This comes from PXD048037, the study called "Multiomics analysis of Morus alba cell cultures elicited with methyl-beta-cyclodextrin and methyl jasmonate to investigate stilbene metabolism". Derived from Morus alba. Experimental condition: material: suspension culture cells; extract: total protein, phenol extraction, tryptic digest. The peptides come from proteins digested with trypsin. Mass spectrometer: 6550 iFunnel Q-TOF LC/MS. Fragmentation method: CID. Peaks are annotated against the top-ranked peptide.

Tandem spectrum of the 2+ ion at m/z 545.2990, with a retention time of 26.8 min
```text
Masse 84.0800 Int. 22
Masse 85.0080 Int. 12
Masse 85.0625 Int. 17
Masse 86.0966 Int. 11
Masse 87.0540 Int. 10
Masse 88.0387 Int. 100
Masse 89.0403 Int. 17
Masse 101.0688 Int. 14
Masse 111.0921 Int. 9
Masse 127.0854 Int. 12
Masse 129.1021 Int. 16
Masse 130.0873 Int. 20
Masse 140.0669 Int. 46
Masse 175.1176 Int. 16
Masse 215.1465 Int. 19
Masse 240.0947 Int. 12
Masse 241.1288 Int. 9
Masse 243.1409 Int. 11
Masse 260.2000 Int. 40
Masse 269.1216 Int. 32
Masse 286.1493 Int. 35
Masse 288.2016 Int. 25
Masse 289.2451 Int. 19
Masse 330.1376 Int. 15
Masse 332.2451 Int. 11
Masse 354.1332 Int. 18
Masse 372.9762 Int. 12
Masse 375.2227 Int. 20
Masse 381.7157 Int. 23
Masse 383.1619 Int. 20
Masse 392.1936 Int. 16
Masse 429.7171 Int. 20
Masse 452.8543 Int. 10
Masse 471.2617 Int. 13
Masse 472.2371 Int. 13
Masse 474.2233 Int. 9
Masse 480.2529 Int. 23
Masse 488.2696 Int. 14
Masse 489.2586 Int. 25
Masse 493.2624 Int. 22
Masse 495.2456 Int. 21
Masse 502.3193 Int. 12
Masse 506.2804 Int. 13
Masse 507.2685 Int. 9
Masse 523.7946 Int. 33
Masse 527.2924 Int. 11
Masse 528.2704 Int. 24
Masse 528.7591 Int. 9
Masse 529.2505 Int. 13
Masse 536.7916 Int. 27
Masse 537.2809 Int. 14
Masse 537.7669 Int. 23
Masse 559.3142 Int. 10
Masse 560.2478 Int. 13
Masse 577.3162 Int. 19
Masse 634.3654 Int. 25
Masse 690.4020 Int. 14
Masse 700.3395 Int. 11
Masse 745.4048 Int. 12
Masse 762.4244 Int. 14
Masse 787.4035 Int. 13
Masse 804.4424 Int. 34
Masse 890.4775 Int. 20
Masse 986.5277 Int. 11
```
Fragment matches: 84.0800 K-NH3 immonium, 86.0966 L/I immonium, 87.0540 a1, 88.0387 D immonium, 129.1021 y1-H2O, 130.0873 y1-NH3, 260.2000 y2, 269.1216 b2-NH3, 286.1493 b2, 375.2227 y3, 383.1619 b3-NH3, 472.2371 b8^2, 488.2696 y8^2, 536.7916 prec-NH3^2, 559.3142 y5-H2O, 577.3162 y5, 690.4020 y6, 804.4424 y7
Suggested sequence: NK(carb)NITTDIK (0.90)
Formula: C45H80N14O17
Backbone bonds with an ion: 7 of 8
Protein: Mitochondrial outer membrane protein porin of 34 kDa (L484_001516, W9QZM5)
Residues whose order the peaks leave open: none